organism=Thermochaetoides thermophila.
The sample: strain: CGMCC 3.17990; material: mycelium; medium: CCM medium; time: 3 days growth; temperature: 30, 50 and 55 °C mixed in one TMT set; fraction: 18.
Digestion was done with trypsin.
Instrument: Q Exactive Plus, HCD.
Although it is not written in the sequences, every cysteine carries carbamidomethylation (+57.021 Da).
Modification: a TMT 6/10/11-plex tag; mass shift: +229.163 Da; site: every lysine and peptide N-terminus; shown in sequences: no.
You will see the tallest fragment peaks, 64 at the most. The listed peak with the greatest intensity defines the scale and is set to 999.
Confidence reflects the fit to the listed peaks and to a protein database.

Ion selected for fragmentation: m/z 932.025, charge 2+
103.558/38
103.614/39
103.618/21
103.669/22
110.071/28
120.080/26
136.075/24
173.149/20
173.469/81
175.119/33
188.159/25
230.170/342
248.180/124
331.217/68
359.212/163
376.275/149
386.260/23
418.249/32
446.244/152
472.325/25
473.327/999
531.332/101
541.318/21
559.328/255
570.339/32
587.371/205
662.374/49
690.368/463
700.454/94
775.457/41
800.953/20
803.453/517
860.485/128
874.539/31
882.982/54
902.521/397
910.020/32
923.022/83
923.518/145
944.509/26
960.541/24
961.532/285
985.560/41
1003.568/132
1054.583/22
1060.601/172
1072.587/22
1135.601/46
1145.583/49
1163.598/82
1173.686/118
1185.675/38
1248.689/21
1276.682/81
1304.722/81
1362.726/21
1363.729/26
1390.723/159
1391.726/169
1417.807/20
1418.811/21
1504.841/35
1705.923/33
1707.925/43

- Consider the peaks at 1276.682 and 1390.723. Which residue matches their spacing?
  Observed 114.041, residue mass 114.043, matched to asparagine (N).

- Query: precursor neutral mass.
  1862.035 Da, which is the difference m/z − 1.00728 multiplied by 2.

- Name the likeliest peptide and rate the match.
  ESLMLVTCLNPK
ID confidence: 99%

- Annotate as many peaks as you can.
  * 376.275 = y1+
* 473.327 = y2+
* 587.371 = y3+
* 700.454 = y4+
* 860.485 = y5+
* 961.532 = y6+
* 1060.601 = y7+
* 1173.686 = y8+
* 1304.722 = y9+
* 1417.807 = y10+
* 1504.841 = y11+
* 359.212 = b1+
* 446.244 = b2+
* 559.328 = b3+
* 690.368 = b4+
* 803.453 = b5+
* 902.521 = b6+
* 1003.568 = b7+
* 1163.598 = b8+
* 1276.682 = b9+
* 1390.723 = b10+
* 570.339 = y3-NH3+
* 944.509 = y6-NH3+
* 541.318 = b3-H2O+
* 985.560 = b7-H2O+
* 1145.583 = b8-H2O+
* 331.217 = a1+
* 418.249 = a2+
* 531.332 = a3+
* 662.374 = a4+
* 775.457 = a5+
* 1135.601 = a8+
* 1248.689 = a9+
* 1362.726 = a10+
* 923.022 = precursor-H2O++
* 923.518 = precursor-NH3++
* 230.170 = tag ion
* 1363.729 = a10+ iso1
* 1391.726 = b10+ iso1
* 1418.811 = y10+ iso1

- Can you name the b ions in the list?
  b1, b2, b3, b4, b5, b6, b7, b8, b9 and b10.

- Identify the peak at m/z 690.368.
  At m/z 690.368 the ion is b4+, which denotes the first 4 residues (ESLM), charge 1+.

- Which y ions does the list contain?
  y1, y2, y3, y4, y5, y6, y7, y8, y9, y10 and y11.

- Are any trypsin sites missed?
  The peptide contains none.